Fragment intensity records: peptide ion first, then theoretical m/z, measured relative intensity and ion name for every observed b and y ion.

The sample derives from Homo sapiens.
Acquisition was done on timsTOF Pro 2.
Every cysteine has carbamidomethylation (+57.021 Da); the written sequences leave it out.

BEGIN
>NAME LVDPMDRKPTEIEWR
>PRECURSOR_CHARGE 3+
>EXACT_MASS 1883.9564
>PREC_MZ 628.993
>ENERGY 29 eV
       mz rel. int. Annotation
  213.160        81        b2
  328.187        47        b3
  361.198        22        y2
  417.211        37      y6²⁺
  490.241        70        y3
  529.785        18      y8²⁺
  603.325        49        y4
  607.836        62      y9²⁺
  671.307        28        b6
  730.869        45     y11²⁺
  779.396       100     y12²⁺
  827.408        21        b7
  833.415         9        y6
  836.909        34     y13²⁺
  886.443        45     y14²⁺
  930.468        23        y7
  955.503        10        b8
END

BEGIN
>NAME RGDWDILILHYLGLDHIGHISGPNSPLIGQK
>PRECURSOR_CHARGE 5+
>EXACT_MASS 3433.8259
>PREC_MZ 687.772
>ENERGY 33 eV
       mz rel. int. Annotation
  275.171        65        y2
  329.157         9        b3
  332.193        31        y3
  371.727        36      y7²⁺
  428.719        22      b7²⁺
  445.277        67        y4
  477.274        28      y9²⁺
  485.261        53      b8²⁺
  515.236        46        b4
  558.361        22        y5
  610.333        50     b10²⁺
  630.263        59        b5
  655.414       100        y6
  691.864        47     b11²⁺
  742.446        56        y7
  743.347        10        b6
  748.406        39     b12²⁺
  759.425        43     y15²⁺
  833.459        47     b14²⁺
  856.431        53        b7
  856.489        28        y8
  890.973        79     b15²⁺
  953.541        59        y9
  969.515        37        b8
  970.521        37     y19²⁺
 1044.555        62     b18²⁺
 1082.599        55        b9
 1097.595        43       y11
 1108.595        38     y21²⁺
 1219.658         9       b10
END

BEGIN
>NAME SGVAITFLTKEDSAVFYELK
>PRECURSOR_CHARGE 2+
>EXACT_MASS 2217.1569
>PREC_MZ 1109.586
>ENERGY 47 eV
       mz rel. int. Annotation
  428.250        40        b5
  529.298        33        b6
  699.371       100        y5
  789.451        89        b8
  956.509        40        y8
 1071.536        16        y9
 1328.673        33       y11
 1420.732        57       b14
 1429.721        19       y12
 1666.869        16       b16
END

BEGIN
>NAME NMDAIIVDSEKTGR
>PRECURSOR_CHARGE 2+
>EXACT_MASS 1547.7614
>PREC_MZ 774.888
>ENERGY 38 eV
       mz rel. int. Annotation
  246.091        49        b2
  333.188         9        y3
  361.118        29        b3
  432.155       100        b4
  461.283        26        y4
  545.239        52        b5
  590.326        17        y5
  658.323        27        b6
  677.358        33        y6
  757.391        27        b7
  792.385        20        y7
  891.453        73        y8
 1004.537        43        y9
 1117.621        30       y10
 1188.658        10       y11
 1303.685        29       y12
 1434.726         7       y13
END

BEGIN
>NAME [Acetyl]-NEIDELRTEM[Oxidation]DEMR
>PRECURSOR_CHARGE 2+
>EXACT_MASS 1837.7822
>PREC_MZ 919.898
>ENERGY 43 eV
       mz rel. int. Annotation
  306.159        73        y2
  643.257       100        b5
  756.341        22        b6
  826.307        43        y6
 1083.456        26        y8
 1196.540        42        y9
END

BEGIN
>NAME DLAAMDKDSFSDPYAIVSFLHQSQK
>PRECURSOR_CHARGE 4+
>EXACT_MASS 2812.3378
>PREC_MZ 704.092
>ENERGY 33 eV
       mz rel. int. Annotation
  275.171        35        y2
  300.155        33        b3
  362.203        45        y3
  371.193        68        b4
  444.240        53      y7²⁺
  487.756        31      y8²⁺
  502.233        35        b5
  537.291       100      y9²⁺
  593.833        45     y10²⁺
  617.260        13        b6
  627.321        31        y5
  629.351        36     y11²⁺
  697.301        23     b13²⁺
  710.883        26     y12²⁺
  740.405        23        y6
  745.355        35        b7
  759.409        47     y13²⁺
  816.923        55     y14²⁺
  887.473        22        y7
  974.505        58        y8
 1073.574        13        y9
 1094.482        27       b10
 1181.514        12       b11
 1186.658        34       y10
 1296.541        12       b12
END

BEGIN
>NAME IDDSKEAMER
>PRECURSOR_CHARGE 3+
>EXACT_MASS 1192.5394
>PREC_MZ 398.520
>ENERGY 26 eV
       mz rel. int. Annotation
  435.202        75        y3
  483.221       100      y8²⁺
  506.239        43        y4
  540.735        45      y9²⁺
  635.282        69        y5
  763.377        18        y6
END

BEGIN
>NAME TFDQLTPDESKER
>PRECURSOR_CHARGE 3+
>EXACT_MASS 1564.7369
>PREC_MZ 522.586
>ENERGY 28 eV
       mz rel. int. Annotation
  430.709       100      y7²⁺
  481.233        33      y8²⁺
  519.289        56        y4
  605.293        51        b5
  648.331        25        y5
  763.358        52        y6
  860.411        32        y7
 1074.543        11        y9
END

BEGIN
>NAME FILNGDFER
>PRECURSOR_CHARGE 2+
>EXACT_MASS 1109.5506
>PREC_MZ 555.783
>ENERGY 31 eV
       mz rel. int. Annotation
  261.160        30        b2
  304.162        48        y2
  451.230        40        y3
  566.257        71        y4
  623.278        76        y5
  737.321        90        y6
  850.405       100        y7
  963.489        54        y8
END

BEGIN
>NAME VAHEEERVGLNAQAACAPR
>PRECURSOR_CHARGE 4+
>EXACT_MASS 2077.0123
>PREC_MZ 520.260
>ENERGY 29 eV
       mz rel. int. Annotation
  252.123        21      y4²⁺
  272.172        14        y2
  287.642        23      y5²⁺
  308.172        17        b3
  343.209        25        y3
  387.190        15      y7²⁺
  426.204        27      b7²⁺
  437.214        25        b4
  475.738        28      b8²⁺
  503.239        61        y4
  504.249        71      b9²⁺
  560.791        43     b10²⁺
  566.257         5        b5
  574.277       100        y5
  617.812        63     b11²⁺
  645.314        55        y6
  653.331        34     b12²⁺
  717.360        21     b13²⁺
  752.879        19     b14²⁺
  773.372        13        y7
  952.458         5     b18²⁺
 1007.490         7        b9
 1120.575        15       b10
 1234.617        11       b11
END

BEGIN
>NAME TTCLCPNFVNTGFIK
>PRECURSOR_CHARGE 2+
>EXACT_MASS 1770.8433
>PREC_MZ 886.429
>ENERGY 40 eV
       mz rel. int. Annotation
  363.133        41        b3
  464.287       100        y4
  476.217        43        b4
  565.334        21        y5
  636.248        40        b5
  679.377        51        y6
  778.446        35        y7
 1136.610        21       y10
 1296.641        19       y11
 1409.725        65       y12
END